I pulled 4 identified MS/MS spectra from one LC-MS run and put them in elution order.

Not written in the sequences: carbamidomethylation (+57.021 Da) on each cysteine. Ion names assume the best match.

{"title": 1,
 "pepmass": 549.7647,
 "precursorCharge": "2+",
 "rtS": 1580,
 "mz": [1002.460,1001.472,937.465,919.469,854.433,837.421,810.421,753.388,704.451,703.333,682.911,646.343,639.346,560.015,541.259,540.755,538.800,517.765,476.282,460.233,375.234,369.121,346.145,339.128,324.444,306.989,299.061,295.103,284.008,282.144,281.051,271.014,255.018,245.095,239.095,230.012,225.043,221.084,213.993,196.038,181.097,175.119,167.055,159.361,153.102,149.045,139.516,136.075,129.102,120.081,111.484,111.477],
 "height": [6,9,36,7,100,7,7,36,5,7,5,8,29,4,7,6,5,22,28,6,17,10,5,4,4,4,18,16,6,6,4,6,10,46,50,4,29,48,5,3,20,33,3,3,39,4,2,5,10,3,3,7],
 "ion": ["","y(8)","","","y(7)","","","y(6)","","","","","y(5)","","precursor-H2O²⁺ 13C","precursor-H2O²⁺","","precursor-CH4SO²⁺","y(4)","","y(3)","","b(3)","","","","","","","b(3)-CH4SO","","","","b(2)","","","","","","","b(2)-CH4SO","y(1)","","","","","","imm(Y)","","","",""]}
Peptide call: PM[Oxidation]TNYTTVR
How sure: near certain, 99%
Also possible: nothing close
Calculated monoisotopic mass: 1097.5175 Da; Measured neutral mass: 1097.515 Da

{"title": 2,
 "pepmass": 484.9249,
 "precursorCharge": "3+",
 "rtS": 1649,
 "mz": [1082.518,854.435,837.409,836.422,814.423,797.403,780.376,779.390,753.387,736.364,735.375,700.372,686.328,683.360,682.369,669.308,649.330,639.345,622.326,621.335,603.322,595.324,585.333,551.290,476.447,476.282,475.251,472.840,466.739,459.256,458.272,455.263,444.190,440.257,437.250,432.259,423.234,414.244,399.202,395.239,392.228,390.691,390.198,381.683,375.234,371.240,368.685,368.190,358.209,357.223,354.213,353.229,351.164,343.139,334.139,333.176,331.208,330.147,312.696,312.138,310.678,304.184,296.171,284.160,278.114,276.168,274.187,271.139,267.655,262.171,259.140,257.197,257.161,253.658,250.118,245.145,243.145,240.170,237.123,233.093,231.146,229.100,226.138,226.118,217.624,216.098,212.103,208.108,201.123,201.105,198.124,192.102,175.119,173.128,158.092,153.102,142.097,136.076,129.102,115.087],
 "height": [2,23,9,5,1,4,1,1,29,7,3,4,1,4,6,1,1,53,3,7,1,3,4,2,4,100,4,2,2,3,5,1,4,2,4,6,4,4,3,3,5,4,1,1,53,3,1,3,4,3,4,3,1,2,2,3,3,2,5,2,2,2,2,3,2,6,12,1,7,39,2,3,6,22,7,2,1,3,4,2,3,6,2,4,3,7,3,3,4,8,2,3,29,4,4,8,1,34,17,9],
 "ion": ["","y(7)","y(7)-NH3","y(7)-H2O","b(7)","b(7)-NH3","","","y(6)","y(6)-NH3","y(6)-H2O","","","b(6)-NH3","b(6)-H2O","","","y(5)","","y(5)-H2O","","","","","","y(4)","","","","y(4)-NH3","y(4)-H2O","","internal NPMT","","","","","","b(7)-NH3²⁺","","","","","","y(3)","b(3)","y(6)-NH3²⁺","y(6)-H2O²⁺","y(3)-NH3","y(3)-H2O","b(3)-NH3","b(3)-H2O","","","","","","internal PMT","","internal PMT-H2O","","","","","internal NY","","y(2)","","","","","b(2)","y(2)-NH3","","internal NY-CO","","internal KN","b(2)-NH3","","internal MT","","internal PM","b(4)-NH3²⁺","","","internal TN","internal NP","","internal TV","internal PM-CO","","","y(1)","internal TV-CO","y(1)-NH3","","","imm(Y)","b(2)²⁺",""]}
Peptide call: KKNPMTNYTTVR
How sure: near certain, 99%
Also possible: nothing close
Calculated monoisotopic mass: 1451.7555 Da; Measured neutral mass: 1451.753 Da

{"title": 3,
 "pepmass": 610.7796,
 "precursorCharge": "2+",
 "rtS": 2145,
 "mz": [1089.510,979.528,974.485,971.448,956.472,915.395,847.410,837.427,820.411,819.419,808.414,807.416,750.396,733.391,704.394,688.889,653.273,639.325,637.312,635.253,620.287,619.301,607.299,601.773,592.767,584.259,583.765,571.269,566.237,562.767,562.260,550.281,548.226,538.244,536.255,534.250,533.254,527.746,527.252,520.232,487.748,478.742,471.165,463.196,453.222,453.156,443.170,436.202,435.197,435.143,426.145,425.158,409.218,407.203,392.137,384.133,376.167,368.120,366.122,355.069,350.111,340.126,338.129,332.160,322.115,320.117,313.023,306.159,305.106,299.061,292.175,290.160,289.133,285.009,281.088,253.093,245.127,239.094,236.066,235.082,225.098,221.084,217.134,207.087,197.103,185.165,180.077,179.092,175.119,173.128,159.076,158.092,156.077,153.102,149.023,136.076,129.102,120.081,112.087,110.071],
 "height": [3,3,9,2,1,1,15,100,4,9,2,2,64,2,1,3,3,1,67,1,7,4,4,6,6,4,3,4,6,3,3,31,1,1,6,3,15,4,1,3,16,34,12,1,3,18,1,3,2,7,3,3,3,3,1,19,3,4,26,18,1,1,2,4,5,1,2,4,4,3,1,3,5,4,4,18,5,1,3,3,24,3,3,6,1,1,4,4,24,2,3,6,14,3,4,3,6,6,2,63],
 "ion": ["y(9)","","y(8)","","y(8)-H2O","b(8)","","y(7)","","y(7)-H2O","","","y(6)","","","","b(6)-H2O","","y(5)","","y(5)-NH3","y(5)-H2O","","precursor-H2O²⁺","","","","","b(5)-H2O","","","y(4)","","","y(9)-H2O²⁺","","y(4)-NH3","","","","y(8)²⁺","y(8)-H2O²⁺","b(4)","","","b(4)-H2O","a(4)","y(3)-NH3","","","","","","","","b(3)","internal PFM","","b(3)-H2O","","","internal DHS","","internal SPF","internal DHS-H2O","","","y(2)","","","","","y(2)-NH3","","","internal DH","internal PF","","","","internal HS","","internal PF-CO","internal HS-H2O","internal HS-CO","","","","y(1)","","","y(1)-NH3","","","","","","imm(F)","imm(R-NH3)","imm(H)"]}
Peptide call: MDHSISPFMR
How sure: near certain, 99%
Also possible: nothing close
Calculated monoisotopic mass: 1219.5478 Da; Measured neutral mass: 1219.545 Da

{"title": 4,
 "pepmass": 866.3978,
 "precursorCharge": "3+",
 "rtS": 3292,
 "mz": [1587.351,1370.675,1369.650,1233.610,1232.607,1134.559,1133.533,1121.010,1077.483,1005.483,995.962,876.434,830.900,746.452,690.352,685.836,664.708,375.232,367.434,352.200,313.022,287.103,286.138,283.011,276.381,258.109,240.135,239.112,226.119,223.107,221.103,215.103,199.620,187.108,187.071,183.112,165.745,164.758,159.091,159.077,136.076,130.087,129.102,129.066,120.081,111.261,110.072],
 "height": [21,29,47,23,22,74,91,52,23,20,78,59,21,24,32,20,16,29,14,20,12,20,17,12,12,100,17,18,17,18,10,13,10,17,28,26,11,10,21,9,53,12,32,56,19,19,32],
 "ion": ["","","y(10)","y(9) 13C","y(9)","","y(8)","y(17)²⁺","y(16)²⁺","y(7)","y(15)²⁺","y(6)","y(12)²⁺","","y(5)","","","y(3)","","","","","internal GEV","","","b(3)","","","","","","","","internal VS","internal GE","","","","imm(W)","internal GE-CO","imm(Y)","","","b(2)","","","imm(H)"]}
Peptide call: AGEVSYGSWYQHVQEWWELSR
How sure: near certain, 99%
Also possible: nothing close
Calculated monoisotopic mass: 2596.1771 Da; Measured neutral mass: 2596.172 Da

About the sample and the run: Material from Homo sapiens was analysed. Tandem mass spectra were obtained by HCD.